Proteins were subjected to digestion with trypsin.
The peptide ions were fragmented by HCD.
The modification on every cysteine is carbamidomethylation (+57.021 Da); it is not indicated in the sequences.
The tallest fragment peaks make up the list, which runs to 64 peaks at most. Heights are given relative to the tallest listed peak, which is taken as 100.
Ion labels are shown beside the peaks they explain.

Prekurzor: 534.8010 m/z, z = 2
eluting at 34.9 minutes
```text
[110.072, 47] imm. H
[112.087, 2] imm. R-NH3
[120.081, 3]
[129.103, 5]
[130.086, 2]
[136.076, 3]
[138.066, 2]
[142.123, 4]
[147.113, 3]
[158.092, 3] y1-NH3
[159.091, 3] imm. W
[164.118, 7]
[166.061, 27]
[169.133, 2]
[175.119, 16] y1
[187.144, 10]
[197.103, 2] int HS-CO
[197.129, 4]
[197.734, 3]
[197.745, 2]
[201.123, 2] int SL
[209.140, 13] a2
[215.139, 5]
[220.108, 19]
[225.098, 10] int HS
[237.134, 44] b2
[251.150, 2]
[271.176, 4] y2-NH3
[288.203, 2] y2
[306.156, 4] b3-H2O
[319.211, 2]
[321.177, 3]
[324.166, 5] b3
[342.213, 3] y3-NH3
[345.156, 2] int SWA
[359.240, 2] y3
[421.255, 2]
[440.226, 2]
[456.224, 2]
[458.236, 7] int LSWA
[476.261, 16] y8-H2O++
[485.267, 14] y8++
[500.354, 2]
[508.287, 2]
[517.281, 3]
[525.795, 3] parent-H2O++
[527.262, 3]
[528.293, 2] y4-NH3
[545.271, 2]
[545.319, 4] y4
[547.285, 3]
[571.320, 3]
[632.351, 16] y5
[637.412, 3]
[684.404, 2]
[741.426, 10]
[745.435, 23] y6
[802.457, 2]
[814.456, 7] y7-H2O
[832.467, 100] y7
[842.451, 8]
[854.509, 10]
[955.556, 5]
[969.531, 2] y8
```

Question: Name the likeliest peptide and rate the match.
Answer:
- VHSLSWALR (confidence 99%)